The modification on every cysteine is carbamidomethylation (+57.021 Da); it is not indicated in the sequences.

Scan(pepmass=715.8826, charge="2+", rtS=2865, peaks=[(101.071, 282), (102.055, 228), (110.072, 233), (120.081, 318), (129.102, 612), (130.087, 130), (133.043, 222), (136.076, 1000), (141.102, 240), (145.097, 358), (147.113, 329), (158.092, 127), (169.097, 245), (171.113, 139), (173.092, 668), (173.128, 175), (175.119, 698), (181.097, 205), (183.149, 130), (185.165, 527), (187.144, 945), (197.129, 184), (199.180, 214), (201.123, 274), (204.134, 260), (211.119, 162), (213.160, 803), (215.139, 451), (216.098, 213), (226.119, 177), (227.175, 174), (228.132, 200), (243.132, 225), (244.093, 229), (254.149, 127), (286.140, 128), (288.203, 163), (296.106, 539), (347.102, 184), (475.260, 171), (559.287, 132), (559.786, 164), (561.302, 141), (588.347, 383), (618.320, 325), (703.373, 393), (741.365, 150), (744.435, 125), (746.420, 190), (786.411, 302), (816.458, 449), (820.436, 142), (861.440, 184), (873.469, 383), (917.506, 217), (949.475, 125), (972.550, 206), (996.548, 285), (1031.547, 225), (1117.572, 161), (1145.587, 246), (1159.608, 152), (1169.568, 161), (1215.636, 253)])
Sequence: TALNNTLDLSNVR
Assignment confidence: firm
Modifications: none
Elemental formula: C59H103N19O22
Precursor error: -1.3 ppm
Explained intensity: 22%
Bond coverage: 9 of 12
Protein: WASH complex subunit 5 (WASHC5, Q12768)
Precursor neutral mass: 1429.751 Da
Residues whose order the peaks leave open: T1-A2, S10-V12
Annotation: [(175.119, "y1"), (475.260, "y4"), (588.347, "y5"), (703.373, "y6"), (816.458, "y7"), (917.506, "y8"), (1031.547, "y9"), (1145.587, "y10"), (173.092, "b2"), (158.092, "y1-NH3"), (145.097, "a2")]

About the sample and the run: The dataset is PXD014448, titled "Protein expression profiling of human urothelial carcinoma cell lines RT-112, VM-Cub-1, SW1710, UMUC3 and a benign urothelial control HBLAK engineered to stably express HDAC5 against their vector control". Origin (species): Homo sapiens. The study examines how stable lentiviral overexpression of HDAC5 changes the proteome of four urothelial carcinoma cell lines (RT112, VM-Cub-1, SW1710, UM-UC-3), each compared with its vector-only control. A benign immortalized urothelial cell line (HBLAK) with vector only was included as a non-cancerous reference. Sample details: strain: SW1710; material: cultured cells; genotype: empty vector control; health: urothelial carcinoma; medium: DMEM GlutaMAX with 10% fetal calf serum. Digest: trypsin. Fragmentation was carried out by HCD, with Q Exactive as the instrument.